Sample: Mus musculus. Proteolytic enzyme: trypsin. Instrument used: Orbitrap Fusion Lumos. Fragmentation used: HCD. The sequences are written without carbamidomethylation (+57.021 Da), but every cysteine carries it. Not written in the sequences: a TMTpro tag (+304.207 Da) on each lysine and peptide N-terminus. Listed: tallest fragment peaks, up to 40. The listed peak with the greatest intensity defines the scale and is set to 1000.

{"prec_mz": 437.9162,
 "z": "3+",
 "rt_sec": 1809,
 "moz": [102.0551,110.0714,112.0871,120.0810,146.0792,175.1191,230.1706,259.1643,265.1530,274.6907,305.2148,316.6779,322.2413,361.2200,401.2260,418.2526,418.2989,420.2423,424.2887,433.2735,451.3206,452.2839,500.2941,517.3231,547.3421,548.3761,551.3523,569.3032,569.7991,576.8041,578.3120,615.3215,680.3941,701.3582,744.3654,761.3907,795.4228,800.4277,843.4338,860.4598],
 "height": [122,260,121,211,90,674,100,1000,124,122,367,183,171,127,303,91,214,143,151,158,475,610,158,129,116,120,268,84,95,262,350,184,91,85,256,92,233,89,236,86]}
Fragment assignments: 175.1191 [y1] | 418.2526 [y3] | 517.3231 [y4] | 259.1643 [y4²⁺] | 316.6779 [y5²⁺] | 761.3907 [y6] | 860.4598 [y7] | 452.2839 [b1] | 551.3523 [b2] | 680.3941 [b3] | 795.4228 [b4] | 401.2260 [y3-NH3] | 500.2941 [y4-NH3] | 615.3215 [y5-NH3] | 744.3654 [y6-NH3] | 843.4338 [y7-NH3] | 424.2887 [a1] | 102.0551 [immonium E] | 112.0871 [immonium R-NH3] | 120.0810 [immonium F] | 305.2148 [cleaved tag]
Proposed peptide: FVEDVSRR, very high, 99%
Chemical formula: C51[13C]7H95N15[15N]2O17 | Precursor error: +0.0 ppm | Explained intensity: 64% | Bond coverage: 6 of 7 | Observed mass: 1310.727 Da | Residues whose order the peaks leave open: S6-R7